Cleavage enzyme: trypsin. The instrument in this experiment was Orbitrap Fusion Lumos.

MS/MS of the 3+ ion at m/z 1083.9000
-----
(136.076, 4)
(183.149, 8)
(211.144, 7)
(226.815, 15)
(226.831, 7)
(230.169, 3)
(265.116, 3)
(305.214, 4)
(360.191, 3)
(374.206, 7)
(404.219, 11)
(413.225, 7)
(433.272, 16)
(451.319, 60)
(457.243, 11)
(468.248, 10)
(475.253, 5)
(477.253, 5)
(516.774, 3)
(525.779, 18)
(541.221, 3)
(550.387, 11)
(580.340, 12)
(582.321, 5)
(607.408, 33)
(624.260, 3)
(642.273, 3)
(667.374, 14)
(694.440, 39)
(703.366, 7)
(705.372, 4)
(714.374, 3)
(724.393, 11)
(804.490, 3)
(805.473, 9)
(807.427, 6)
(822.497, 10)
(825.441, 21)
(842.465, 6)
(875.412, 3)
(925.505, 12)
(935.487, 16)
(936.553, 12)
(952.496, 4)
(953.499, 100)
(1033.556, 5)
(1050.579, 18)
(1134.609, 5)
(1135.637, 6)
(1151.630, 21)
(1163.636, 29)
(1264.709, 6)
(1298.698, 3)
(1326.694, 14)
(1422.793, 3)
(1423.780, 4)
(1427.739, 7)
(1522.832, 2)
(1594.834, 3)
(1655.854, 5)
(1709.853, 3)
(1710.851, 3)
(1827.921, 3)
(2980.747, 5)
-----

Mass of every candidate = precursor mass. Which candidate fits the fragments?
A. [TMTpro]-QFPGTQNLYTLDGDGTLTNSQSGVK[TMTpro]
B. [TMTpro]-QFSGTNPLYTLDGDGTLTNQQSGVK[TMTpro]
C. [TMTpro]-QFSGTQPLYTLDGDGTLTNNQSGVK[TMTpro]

[TMTpro]-QFSGTQPLYTLDGDGTLTNNQSGVK[TMTpro], listed as C.

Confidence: secure
Ions assigned: 451.319 (y1); 550.387 (y2); 607.408 (y3); 694.440 (y4); 822.497 (y5); 1050.579 (y7); 1151.630 (y8); 1264.709 (y9); 1422.793 (y11); 1594.834 (y13); 1709.853 (y14); 433.272 (b1); 580.340 (b2); 667.374 (b3); 724.393 (b4); 825.441 (b5); 953.499 (b6); 1163.636 (b8); 1326.694 (b9); 1427.739 (b10); 1655.854 (b12); 804.490 (y5-H2O); 805.473 (y5-NH3); 1033.556 (y7-NH3); 1134.609 (y8-NH3); 807.427 (b5-H2O); 935.487 (b6-H2O); 1522.832 (b11-H2O); 925.505 (a6); 1135.637 (a8); 1298.698 (a9); 183.149 (internal PL-CO); 211.144 (internal PL); 265.116 (internal YT); 374.206 (internal PLY); 475.253 (internal PLYT); 703.366 (internal PLYTLD); 136.076 (imm(Y)); 305.214 (tag ion); 1710.851 (y14 iso1)